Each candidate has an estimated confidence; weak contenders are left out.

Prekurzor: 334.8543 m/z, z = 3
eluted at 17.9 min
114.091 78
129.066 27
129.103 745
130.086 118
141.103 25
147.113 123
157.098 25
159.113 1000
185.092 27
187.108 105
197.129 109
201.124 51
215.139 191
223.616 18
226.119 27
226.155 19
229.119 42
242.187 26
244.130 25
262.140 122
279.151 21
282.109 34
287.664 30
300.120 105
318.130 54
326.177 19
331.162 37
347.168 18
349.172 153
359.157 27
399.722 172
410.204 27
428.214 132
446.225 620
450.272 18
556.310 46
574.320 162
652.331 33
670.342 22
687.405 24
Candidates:
1) SVEIKPSDK: firm
Modified residues: none
Elemental formula: C43H75N11O16
Calculated mass: 1001.5393 Da
Error: +1.7 ppm
Bonds covered: 7 of 8
Protein: Titin (TTN, Q8WZ42)
Residues: 2831-2839
Species: Homo sapiens
Precursor neutral mass: 1001.541 Da
Peaks accounted for:
114.091 78 [?]
129.066 27 [?]
129.103 745 [y1-H2O]
130.086 118 [y1-NH3]
141.103 25 [?]
147.113 123 [y1]
157.098 25 [PS-CO internal]
159.113 1000 [a2]
185.092 27 [PS internal]
187.108 105 [b2]
197.129 109 [?]
201.124 51 [VE-CO internal]
215.139 191 [?]
223.616 18 [y4 2+]
226.119 27 [?]
226.155 19 [KP internal]
229.119 42 [VE internal]
242.187 26 [IK internal]
244.130 25 [y2-H2O]
262.140 122 [y2]
279.151 21 [y5-NH3 2+]
282.109 34 [PSD-H2O internal]
287.664 30 [y5 2+]
300.120 105 [PSD internal]
318.130 54 [?]
326.177 19 [?]
331.162 37 [y3-H2O]
347.168 18 [?]
349.172 153 [y3]
359.157 27 [?]
399.722 172 [y7-H2O 2+]
410.204 27 [?]
428.214 132 [y4-H2O]
446.225 620 [y4]
450.272 18 [?]
556.310 46 [y5-H2O]
574.320 162 [y5]
652.331 33 [?]
670.342 22 [?]
687.405 24 [y6]

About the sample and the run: The sample under study is from Homo sapiens. Digestion protease: trypsin. Dissociation method: HCD.